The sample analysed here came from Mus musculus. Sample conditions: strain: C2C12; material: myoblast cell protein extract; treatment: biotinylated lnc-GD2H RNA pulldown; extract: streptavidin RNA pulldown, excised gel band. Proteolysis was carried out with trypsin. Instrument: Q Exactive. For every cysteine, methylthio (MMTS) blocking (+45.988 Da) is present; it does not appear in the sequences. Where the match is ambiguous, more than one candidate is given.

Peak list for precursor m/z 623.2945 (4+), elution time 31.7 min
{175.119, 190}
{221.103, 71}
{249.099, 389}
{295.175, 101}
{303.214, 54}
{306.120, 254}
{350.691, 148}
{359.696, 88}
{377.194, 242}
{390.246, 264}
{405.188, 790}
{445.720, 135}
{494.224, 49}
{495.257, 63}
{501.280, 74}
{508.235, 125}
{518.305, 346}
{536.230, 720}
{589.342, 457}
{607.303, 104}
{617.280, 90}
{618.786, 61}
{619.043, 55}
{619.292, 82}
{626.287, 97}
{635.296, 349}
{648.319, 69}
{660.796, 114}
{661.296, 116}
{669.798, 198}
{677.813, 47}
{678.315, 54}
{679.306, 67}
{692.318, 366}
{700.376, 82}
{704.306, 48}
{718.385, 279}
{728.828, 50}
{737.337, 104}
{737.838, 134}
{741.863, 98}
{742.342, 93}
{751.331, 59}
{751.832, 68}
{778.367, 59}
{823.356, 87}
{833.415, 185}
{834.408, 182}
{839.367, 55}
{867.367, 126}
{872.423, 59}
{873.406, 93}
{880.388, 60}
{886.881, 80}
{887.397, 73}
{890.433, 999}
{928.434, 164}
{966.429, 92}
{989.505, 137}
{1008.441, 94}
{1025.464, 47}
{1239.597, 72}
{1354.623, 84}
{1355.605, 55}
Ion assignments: 175.119: y1, 221.103: a2, 249.099: b2, 295.175: y5^2+, 303.214: y2, 306.120: b3, 350.691: y6-H2O^2+, 359.696: y6^2+, 377.194: a4, 390.246: y3, 405.188: b4, 445.720: y8^2+, 494.224: int(KDSY), 495.257: y9^2+, 501.280: y4-NH3, 508.235: a5, 518.305: y4, 536.230: b5, 589.342: y5, 607.303: a6, 618.786: precursor-H2O^4+, 619.043: precursor-NH3^4+, 619.292: y17^3+, 626.287: b12^2+, 635.296: b6, 660.796: b13-H2O^2+, 661.296: b13-H2O^2+ M+1, 669.798: b13^2+, 677.813: y12^2+, 678.315: y12^2+ M+1, 692.318: b7, 700.376: y6-H2O, 718.385: y6, 741.863: y13^2+, 751.331: b14^2+, 751.832: b14^2+ M+1, 823.356: b8, 833.415: y7, 834.408: y15^2+, 872.423: y8-H2O, 873.406: y8-NH3, 880.388: b9, 890.433: y8, 928.434: y17^2+, 989.505: y9, 1008.441: b10, 1239.597: y11, 1354.623: y12
Possible identities:
  HQ(-nh3)GVMVGMGQKDSYVGDEAQSKR (confidence 75%)
Observed mass: 2489.149 Da